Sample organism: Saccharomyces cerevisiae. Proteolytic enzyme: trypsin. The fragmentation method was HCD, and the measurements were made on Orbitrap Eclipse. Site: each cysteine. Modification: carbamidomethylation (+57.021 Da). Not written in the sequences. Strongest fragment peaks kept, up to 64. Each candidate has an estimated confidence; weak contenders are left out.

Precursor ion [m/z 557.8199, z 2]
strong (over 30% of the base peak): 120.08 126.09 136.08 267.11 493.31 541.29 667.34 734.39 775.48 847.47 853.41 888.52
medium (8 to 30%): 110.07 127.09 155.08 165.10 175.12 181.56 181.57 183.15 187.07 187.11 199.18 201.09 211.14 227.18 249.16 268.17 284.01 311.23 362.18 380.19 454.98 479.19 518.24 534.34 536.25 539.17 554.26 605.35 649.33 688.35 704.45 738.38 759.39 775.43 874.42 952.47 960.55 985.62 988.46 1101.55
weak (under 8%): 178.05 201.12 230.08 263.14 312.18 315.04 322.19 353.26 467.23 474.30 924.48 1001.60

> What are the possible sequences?
GPILEMIVSR
Estimated confidence: 99%

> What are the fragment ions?
- 175.12: y1
- 474.30: y4
- 605.35: y5
- 734.39: y6
- 847.47: y7
- 960.55: y8
- 155.08: b2
- 268.17: b3
- 127.09: a2

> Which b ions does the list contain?
b2 and b3.

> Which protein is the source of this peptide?
RQC trigger complex helicase SLH1 (SLH1, P53327), residues 1276 to 1285.

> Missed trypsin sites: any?
None were missed.